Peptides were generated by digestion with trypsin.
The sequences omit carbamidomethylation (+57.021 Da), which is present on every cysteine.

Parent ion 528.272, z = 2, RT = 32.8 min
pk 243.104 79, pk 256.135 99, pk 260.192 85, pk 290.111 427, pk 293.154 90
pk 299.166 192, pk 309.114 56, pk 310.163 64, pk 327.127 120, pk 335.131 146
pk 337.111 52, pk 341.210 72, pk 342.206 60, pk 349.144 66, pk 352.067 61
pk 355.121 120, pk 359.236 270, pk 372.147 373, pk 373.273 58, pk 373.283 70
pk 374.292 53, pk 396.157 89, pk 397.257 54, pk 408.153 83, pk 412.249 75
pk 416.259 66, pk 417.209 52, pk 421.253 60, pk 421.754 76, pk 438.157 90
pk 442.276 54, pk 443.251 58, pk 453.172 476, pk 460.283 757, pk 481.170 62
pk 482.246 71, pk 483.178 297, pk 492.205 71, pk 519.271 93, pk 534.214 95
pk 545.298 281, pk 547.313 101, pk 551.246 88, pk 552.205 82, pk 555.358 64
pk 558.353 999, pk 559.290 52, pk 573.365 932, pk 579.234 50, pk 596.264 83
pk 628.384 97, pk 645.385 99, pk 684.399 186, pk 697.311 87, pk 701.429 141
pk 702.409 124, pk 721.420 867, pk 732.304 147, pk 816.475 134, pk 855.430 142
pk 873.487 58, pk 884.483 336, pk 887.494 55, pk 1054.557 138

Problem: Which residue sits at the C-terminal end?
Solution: Arginine [R].

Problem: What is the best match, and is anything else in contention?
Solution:
* (pyro)-QENQLTAIR 98%

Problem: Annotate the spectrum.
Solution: 573.37: y5, 460.28: y4, 372.15: ENQ internal, 483.18: b4, 359.24: y3, 684.40: y6-NH3, 701.43: y6, 327.13: a3, 355.12: b3, 519.27: prec-H2O^2, 697.31: b6, 596.26: b5, 555.36: y5-H2O, 342.21: y3-NH3, 442.28: y4-H2O, 337.11: b3-H2O, 579.23: b5-NH3

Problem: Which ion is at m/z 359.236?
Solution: That's y3 at m/z 359.236, in other words the last 3 residues (AIR), charge 1+.

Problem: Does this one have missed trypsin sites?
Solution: Zero.

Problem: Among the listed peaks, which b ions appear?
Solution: b3, b4, b5 and b6.

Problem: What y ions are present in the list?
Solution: y3, y4, y5 and y6.